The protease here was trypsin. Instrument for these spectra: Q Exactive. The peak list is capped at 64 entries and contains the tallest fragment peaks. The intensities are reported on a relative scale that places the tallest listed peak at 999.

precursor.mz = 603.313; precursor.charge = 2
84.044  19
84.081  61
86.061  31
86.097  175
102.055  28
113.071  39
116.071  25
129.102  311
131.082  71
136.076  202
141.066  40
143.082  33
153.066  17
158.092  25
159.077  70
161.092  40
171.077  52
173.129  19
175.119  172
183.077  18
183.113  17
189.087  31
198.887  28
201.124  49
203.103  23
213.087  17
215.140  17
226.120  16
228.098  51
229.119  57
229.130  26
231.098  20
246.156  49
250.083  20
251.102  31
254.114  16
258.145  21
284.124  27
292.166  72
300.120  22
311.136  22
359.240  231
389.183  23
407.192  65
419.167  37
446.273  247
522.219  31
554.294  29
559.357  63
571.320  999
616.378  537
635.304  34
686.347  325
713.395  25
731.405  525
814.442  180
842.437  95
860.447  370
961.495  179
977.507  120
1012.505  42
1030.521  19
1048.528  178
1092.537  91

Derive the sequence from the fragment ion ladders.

Since the precursor at m/z 603.313 has charge 2+, its neutral mass is 1204.611 Da.

y-ion ladder, read starting at the C-terminus, from H2O plus a proton (19.018):
y1 175.119: +156.101 = R
y3 359.240: +184.121 = a gap, perhaps A + L/I
y5 571.320: +212.080 = a gap, perhaps D + P
y6 686.347: +115.027 = D
y7 814.442: +128.095 = K
y8 977.507: +163.065 = Y
y9 1092.537: +115.030 = D
Gap between the last y ion and the whole peptide (MH+): 113.08 = L/I

Reading from the N-terminal end, the b series starts at a proton (1.007):
b2 229.119: +228.112 = a gap, perhaps D + L/I, or E + V, or M + P
b ion 635.304: +406.185 = a gap, left open

That gives LDYKD[212.080 Da][184.121 Da]R; these steps do not settle the rest. Read L as L or I.

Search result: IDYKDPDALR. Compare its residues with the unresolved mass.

PD weighs 212.080, for the gap of 212.080.
AL weighs 184.121, for the gap of 184.121.
Whole peptide: calculated 1204.609 Da, measured 1204.611.

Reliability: 0.95
Assigned peaks: [(175.119, "y1+ +R"), (359.240, "y3+ +AL"), (571.320, "y5+ +PD"), (686.347, "y6+ +D"), (814.442, "y7+ +K"), (977.507, "y8+ +Y"), (1092.537, "y9+ +D"), (229.119, "b2+ +ID"), (635.304, "b5+ +YKD"), (158.092, "y1-NH3+"), (554.294, "y5-NH3+"), (201.124, "a2+"), (213.087, "int DP"), (284.124, "int PDA"), (292.166, "int YK"), (407.192, "int DYK"), (522.219, "int DYKD"), (84.081, "imm. K-NH3"), (86.097, "imm. L/I"), (136.076, "imm. Y")]
Probably mixed in: GTSTEDGLSIAR, 2+, precursor 603.80. Ions: b2+ 159.077, y2+ 246.156, y4+ 446.273, y5+ 559.357, y6+ 616.378, y7+ 731.405, y8+ 860.447, y9+ 961.495, y10+ 1048.528